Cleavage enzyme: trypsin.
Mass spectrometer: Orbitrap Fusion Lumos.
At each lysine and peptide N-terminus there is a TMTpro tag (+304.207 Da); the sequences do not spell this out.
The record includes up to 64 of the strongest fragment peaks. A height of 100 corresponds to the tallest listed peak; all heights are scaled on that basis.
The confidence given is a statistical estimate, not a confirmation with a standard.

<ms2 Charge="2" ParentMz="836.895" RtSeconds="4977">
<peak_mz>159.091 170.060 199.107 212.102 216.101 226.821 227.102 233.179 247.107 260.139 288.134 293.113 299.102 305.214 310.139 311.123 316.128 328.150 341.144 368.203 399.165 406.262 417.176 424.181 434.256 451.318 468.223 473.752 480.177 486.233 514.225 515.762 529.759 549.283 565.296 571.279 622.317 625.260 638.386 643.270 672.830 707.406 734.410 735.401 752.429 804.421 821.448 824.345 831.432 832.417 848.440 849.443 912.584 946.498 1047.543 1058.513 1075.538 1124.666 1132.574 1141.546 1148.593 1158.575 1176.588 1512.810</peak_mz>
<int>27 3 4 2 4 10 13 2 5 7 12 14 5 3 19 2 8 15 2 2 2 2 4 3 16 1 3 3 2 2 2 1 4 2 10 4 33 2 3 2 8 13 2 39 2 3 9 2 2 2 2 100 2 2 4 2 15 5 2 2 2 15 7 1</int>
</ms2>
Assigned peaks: b5 at 849.443 | b4 at 735.401 | b3 at 622.317 | Imm-W at 159.091 | int. PET-H2O at 310.139 | b1 at 434.256 | b8-H2O at 1158.575 | int. PET at 328.150 | b7 at 1075.538 | y2-H2O at 293.113 | a4 at 707.406 | int. PE at 227.102 | int. TW at 288.134 | b2 at 565.296 | a5 at 821.448 | int. WE at 316.128 | b8 at 1176.588 | int. TW-CO at 260.139 | a7 at 1047.543 | int. ETW at 417.176 | int. PE-CO at 199.107 | cleaved tag at 305.214 | y2 at 311.123 | int. NP at 212.102 | a1 at 406.262 | int. PETWE at 643.270 | b5-NH3 at 832.417 | b5-H2O at 831.432 | a8 at 1148.593 | int. NPE at 341.144 | int. ETW-H2O at 399.165 | y6 at 824.345 | b7-NH3 at 1058.513 | b6 at 946.498 | int. PETW at 514.225
Rank 1: EMGINPETWEY, probability 0.99
Share of listed intensity explained: 82%; Bonds covered: 9 of 10; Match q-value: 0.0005; Observed mass: 1671.775 Da; Residues the ladder does not order: E10-Y11